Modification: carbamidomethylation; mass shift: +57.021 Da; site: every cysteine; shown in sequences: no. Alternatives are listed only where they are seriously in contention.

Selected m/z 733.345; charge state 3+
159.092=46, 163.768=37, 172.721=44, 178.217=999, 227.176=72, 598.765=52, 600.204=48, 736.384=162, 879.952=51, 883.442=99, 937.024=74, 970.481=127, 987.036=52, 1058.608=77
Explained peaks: 736.384: y5; 970.481: y7; 883.442: y6; 159.092: immonium W
Likeliest peptide: SSLK(gg)DEYQYSFWDLFR - weak, 60%

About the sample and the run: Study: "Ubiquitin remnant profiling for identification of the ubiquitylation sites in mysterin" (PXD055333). The biological material was derived from Homo sapiens. The sample: strain: HEK293T; material: cells; extract: K-ε-GG ubiquitin remnant peptide enrichment. Peptides were generated by digestion with trypsin. The peptide ions were fragmented by HCD; the mass spectrometer was Orbitrap Fusion Lumos.